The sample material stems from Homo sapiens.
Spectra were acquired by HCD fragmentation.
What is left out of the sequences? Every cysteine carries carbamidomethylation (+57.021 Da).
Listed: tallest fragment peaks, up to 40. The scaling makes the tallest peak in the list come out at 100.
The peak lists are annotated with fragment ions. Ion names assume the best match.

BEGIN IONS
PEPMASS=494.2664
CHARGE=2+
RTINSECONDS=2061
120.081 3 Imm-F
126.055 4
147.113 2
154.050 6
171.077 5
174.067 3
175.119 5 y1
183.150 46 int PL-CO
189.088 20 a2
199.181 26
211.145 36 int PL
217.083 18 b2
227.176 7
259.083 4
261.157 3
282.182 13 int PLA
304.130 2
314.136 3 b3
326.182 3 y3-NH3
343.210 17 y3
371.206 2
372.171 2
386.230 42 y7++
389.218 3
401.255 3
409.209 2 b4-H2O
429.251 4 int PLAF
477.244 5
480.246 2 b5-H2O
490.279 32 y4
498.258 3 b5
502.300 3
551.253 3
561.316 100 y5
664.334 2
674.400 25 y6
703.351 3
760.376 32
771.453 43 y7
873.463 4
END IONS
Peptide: SEPLAFPAR (confidence 99%)
Mods: none; Elemental formula: C45H70N12O13; Calculated monoisotopic mass: 986.5185 Da; Intensity explained: 77%; Source protein: Heat shock protein beta-7 (HSPB7, Q9UBY9); Taxon: Homo sapiens